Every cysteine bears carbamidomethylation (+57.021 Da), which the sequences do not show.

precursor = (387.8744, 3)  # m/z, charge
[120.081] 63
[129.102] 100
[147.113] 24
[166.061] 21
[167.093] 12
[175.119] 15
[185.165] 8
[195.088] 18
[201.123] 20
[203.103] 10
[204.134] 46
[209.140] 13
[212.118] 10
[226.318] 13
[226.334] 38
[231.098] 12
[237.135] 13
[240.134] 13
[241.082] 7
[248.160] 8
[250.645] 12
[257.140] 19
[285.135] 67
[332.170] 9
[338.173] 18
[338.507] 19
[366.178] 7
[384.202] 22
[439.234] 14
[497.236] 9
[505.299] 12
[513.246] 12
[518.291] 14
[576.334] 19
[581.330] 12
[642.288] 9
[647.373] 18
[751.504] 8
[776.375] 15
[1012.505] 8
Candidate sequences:
1) QGVTEAAEKTK (0.90)
Modifications: none | Chemical formula: C48H84N14O19 | Intensity explained: 26% | Cleavages seen: 6 of 10 | Neutral mass: 1160.601 Da
Matched peaks: 129.102 -> y1-H2O, 147.113 -> y1, 248.160 -> y2, 439.234 -> y8²⁺, 497.236 -> b5-H2O, 505.299 -> y4, 576.334 -> y5, 647.373 -> y6
Probably co-isolated: FHVEEEGKGK, 3+, precursor 387.20. Ions: 204.134 -> y2, 285.135 -> b2, 384.202 -> b3, 513.246 -> b4, 518.291 -> y5, 642.288 -> b5, 776.375 -> y7, 1012.505 -> y9

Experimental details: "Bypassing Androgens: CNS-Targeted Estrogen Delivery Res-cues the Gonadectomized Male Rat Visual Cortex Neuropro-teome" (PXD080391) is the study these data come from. Sample origin: Rattus norvegicus. Sample details: strain: Brown Norway; material: visual cortex. Proteins were digested with trypsin. Instrument of acquisition: Orbitrap Exploris 480.